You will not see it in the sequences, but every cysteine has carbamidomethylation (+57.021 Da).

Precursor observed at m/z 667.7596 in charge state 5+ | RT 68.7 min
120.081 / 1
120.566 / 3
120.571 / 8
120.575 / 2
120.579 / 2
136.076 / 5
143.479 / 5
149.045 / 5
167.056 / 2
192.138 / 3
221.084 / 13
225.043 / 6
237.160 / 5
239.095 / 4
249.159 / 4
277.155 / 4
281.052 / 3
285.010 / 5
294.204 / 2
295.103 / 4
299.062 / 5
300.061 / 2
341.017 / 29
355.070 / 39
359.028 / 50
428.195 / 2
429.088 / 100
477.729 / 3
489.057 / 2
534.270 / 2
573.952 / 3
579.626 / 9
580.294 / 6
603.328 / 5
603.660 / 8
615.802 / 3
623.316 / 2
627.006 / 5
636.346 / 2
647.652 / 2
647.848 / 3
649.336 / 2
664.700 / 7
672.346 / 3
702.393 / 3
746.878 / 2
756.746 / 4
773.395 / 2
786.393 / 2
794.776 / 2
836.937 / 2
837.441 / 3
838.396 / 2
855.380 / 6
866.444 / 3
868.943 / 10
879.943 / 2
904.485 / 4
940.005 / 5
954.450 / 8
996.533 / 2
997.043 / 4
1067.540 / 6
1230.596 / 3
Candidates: no confident match

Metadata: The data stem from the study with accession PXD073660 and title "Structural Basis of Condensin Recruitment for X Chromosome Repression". The biological source of the sample is Caenorhabditis elegans. For digestion, trypsin was used. The instrument used was Orbitrap Ascend.